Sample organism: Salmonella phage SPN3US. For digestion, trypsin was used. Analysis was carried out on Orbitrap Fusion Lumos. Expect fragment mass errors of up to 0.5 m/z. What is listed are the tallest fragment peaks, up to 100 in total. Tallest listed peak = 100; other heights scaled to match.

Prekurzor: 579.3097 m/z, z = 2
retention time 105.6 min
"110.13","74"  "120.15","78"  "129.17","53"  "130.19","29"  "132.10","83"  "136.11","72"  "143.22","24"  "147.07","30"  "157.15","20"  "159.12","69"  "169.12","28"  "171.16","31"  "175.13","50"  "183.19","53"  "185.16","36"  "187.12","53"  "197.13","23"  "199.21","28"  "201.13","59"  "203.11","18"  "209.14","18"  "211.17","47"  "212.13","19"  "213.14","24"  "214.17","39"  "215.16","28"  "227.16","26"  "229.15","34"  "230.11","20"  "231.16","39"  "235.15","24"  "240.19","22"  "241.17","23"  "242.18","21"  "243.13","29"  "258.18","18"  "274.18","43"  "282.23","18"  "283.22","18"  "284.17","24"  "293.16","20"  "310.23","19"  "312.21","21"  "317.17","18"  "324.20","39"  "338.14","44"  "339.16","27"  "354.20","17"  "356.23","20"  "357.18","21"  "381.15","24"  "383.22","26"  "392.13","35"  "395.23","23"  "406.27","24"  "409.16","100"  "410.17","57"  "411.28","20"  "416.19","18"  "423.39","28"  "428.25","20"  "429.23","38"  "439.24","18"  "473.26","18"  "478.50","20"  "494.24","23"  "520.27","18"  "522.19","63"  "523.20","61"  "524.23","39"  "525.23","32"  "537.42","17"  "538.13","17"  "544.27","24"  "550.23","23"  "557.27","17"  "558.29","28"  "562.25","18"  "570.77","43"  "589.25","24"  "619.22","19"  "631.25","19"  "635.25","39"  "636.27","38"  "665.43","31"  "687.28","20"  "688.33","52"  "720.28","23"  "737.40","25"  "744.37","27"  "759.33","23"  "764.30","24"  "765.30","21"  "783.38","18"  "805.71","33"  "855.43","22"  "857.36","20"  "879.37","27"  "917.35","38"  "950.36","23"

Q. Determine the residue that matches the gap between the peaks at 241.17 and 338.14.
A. The step is 96.97; proline (P) has residue mass 97.05 and matches it.

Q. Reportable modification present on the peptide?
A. Yes, it has cyclisation to pyroglutamate on the N-terminus.

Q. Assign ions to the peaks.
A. 132.10 (y1+), 231.16 (y2+), 917.35 (y8+), 241.17 (b2+), 338.14 (b3+), 409.16 (b4+), 522.19 (b5+), 635.25 (b6+), 764.30 (b7+), 392.13 (b4-NH3+), 381.15 (a4+), 213.14 (y2-H2O+ or a2+), 136.11 (imm Y)

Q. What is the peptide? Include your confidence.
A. [-17.0265]-QEPALIEYVI
Conf.: 99%

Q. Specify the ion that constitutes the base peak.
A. m/z 409.16 is b4+: the first 4 residues (QEPA), charge 1+.